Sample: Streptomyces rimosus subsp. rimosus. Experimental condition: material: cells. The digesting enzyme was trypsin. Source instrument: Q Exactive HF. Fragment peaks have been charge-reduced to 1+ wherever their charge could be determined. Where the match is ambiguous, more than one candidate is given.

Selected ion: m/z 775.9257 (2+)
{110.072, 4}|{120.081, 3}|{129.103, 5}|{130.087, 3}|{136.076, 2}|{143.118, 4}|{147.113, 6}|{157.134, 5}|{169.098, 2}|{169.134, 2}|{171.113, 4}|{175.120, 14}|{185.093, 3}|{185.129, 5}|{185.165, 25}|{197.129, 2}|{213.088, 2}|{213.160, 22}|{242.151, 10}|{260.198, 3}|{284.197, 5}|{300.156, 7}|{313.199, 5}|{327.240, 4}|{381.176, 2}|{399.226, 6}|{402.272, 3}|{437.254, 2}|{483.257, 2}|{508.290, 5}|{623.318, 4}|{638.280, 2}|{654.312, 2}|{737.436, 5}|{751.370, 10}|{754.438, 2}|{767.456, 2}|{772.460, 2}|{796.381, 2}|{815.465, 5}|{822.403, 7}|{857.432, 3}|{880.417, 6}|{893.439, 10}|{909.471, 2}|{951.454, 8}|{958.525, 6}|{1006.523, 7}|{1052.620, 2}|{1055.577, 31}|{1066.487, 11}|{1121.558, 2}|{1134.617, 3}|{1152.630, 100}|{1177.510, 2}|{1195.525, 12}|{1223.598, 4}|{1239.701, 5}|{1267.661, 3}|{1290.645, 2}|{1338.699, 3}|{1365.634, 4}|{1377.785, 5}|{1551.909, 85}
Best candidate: VLADPPGEEQIAAIK
Chance of being right: 99%
Modifications: none
Elemental formula: C69H115N17O23
Cleavages seen: 9 of 14
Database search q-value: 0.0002
Organism: Streptomyces rimosus
Measured neutral mass: 1549.837 Da
Marked peaks:
{110.072, 4} [?]|{120.081, 3} [?]|{129.103, 5} [y1-H2O]|{130.087, 3} [y1-NH3]|{136.076, 2} [?]|{143.118, 4} [?]|{147.113, 6} [y1]|{157.134, 5} [internal LA-CO]|{169.098, 2} [?]|{169.134, 2} [?]|{171.113, 4} [?]|{175.120, 14} [?]|{185.093, 3} [internal DP-CO]|{185.129, 5} [internal LA]|{185.165, 25} [a2]|{197.129, 2} [?]|{213.088, 2} [internal DP]|{213.160, 22} [b2]|{242.151, 10} [internal QI]|{260.198, 3} [y2]|{284.197, 5} [b3]|{300.156, 7} [internal LAD]|{313.199, 5} [?]|{327.240, 4} [?]|{381.176, 2} [internal ADPP]|{399.226, 6} [b4]|{402.272, 3} [y4]|{437.254, 2} [?]|{483.257, 2} [?]|{508.290, 5} [?]|{623.318, 4} [?]|{638.280, 2} [internal PPGEEQ]|{654.312, 2} [internal PGEEQI]|{737.436, 5} [?]|{751.370, 10} [?]|{754.438, 2} [?]|{767.456, 2} [?]|{772.460, 2} [y7]|{796.381, 2} [?]|{815.465, 5} [?]|{822.403, 7} [?]|{857.432, 3} [?]|{880.417, 6} [?]|{893.439, 10} [?]|{909.471, 2} [?]|{951.454, 8} [?]|{958.525, 6} [y9]|{1006.523, 7} [?]|{1052.620, 2} [?]|{1055.577, 31} [y10]|{1066.487, 11} [?]|{1121.558, 2} [?]|{1134.617, 3} [y11-H2O]|{1152.630, 100} [y11]|{1177.510, 2} [?]|{1195.525, 12} [?]|{1223.598, 4} [?]|{1239.701, 5} [?]|{1267.661, 3} [y12]|{1290.645, 2} [?]|{1338.699, 3} [y13]|{1365.634, 4} [?]|{1377.785, 5} [?]|{1551.909, 85} [?]